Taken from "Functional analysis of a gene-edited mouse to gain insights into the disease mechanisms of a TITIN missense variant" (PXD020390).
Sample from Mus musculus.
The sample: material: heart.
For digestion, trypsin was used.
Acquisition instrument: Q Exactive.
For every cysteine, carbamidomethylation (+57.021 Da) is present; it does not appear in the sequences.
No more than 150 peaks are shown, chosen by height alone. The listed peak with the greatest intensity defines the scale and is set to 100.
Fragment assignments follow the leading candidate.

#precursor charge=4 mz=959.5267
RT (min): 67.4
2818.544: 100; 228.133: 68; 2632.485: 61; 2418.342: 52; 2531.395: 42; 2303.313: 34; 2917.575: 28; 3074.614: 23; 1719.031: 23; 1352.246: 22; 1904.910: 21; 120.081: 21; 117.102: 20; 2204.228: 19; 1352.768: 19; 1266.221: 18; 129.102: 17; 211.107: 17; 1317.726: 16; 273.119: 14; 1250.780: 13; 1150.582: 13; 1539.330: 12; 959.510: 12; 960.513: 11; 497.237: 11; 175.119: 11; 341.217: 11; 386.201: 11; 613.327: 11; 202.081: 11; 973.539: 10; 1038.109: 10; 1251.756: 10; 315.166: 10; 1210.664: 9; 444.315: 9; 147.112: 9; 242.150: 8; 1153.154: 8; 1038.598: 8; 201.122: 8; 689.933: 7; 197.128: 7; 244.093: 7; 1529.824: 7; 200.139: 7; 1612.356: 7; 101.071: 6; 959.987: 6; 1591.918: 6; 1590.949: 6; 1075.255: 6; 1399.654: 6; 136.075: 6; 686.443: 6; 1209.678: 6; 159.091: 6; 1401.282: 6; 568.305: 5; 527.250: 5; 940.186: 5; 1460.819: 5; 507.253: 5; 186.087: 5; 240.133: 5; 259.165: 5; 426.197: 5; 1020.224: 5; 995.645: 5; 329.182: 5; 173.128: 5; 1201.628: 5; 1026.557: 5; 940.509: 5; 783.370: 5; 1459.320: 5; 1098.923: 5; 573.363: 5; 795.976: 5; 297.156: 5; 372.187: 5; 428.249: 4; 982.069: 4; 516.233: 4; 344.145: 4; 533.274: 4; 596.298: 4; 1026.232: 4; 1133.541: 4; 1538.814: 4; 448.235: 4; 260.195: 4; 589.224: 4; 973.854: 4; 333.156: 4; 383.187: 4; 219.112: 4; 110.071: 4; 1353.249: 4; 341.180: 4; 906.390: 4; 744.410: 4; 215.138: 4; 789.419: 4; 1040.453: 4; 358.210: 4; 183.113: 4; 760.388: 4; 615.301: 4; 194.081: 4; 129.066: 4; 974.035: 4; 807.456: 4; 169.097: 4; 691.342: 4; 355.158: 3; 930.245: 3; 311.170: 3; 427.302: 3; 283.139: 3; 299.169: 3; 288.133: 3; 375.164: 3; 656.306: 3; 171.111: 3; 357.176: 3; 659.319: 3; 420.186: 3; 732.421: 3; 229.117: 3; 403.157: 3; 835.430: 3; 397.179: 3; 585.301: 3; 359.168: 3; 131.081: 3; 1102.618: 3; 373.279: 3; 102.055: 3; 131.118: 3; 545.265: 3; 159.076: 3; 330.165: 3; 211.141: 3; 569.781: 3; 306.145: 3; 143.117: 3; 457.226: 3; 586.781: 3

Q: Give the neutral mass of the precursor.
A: Evaluating 4 × (m/z − 1.00728) gives 3834.078 Da.

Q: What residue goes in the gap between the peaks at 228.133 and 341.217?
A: A residue mass of 113.084, that of leucine or isoleucine (L/I), matches the observed gap of 113.084.

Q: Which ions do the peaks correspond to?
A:
- y1 +K, 147.11
- y2 +L, 260.20
- y3 +L, 373.28
- y4 +A, 444.32
- y5 +E, 573.36
- y6 +I, 686.44
- y9 +PIV, 995.65
- y12 +PTG, 1250.78
- y13^2 +K, 689.93
- y15 +PD, 1590.95
- y15^2, 795.98
- y16 +K, 1719.03
- y19^2 +IQD, 1038.11
- y20 +E, 2204.23
- y20^2, 1102.62
- y21 +V, 2303.31
- y22 +D, 2418.34
- y22^2, 1209.68
- y23 +L, 2531.40
- y23^2, 1266.22
- y24 +T, 2632.49
- y25^2 +A, 1352.25
- y26 +D, 2818.54
- y26^3, 940.19
- y27 +V, 2917.58
- y27^2, 1459.32
- b2 +VQ, 228.13
- b3 +L, 341.22
- b4 +S, 428.25
- b6 +NA, 613.33
- b7 +F, 760.39
- y1-18, 129.10
- y26-17^2, 1401.28
- y29-17^2, 1529.82
- b2-17, 211.11
- b6-17, 596.30
- a2, 200.14
- GT-28 internal, 131.08
- GT internal, 159.08
- LS-28 internal, 173.13
- LS-18 internal, 183.11
- NA internal, 186.09
- TL-18 internal, 197.13
- LS internal, 201.12
- SN internal, 202.08
- TL internal, 215.14
- AF internal, 219.11
- LD internal, 229.12
- QL internal, 242.15
- QD internal, 244.09
- SNA internal, 273.12
- FGT-18 internal, 288.13
- LSN-18 internal, 297.16
- FGT internal, 306.15
- QLS-18 internal, 311.17
- LSN internal, 315.17
- QLS internal, 329.18
- TLD internal, 330.17
- NAF internal, 333.16
- DKP internal, 341.18
- DVE internal, 344.15
- IQD internal, 357.18
- QDK internal, 372.19
- LSNA internal, 386.20
- SNAF internal, 420.19
- LDVE internal, 457.23
- imm(Q), 101.07
- imm(E), 102.06
- imm(F), 120.08

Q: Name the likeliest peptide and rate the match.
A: VQLSNAFGTVDATLDVEIQDKPDKPTGPIVIEALLK
Match confidence: 99%

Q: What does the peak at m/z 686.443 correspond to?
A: The signal at m/z 686.443 corresponds to y6, namely the last 6 residues (IEALLK), charge 1+.